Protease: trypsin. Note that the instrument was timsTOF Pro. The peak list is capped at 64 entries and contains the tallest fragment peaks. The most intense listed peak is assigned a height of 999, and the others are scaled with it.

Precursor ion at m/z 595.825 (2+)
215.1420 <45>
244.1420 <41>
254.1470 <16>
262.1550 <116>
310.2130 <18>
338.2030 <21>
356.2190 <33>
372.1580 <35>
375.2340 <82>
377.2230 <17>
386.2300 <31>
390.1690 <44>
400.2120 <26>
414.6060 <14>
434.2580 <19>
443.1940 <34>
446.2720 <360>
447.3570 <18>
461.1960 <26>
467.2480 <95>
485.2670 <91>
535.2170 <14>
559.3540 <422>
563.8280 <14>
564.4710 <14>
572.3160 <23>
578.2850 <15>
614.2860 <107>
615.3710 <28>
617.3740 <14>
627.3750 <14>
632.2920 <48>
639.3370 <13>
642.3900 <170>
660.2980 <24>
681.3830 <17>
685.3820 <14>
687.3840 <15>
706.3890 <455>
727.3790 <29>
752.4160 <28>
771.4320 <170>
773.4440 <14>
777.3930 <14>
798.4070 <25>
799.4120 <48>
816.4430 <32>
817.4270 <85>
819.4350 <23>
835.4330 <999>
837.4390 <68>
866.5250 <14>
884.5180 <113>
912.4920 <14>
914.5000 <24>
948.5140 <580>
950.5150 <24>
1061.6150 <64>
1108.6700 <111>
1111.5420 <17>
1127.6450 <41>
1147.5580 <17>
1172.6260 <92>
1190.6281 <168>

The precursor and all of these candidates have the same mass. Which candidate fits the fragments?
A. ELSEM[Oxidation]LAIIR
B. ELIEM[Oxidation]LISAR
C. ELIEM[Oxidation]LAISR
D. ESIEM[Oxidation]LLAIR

Best fit: C
Ion types: b and y; matched: 2 for A, 9 for B, 11 for C and 1 for D.

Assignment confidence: near certain, 99%
Peaks accounted for: a2 (215.14), y2-H2O (244.14), y2 (262.16), b3-H2O (338.20), b3 (356.22), IEM[Oxidation]-H2O internal (372.16), y3 (375.23), IEM[Oxidation] internal (390.17), y4 (446.27), b4-H2O (467.25), b4 (485.27), y5 (559.35), precursor-CH4SO^2+ (563.83), b5-H2O (614.29), b5 (632.29), y6-CH4SO (642.39), b6-CH4SO (681.38), y6 (706.39), b6-H2O (727.38), b7-CH4SO (752.42), y7-CH4SO (771.43), b7-H2O (798.41), y7-H2O (817.43), y7 (835.43), y8-CH4SO (884.52), y8 (948.51), y9 (1061.62)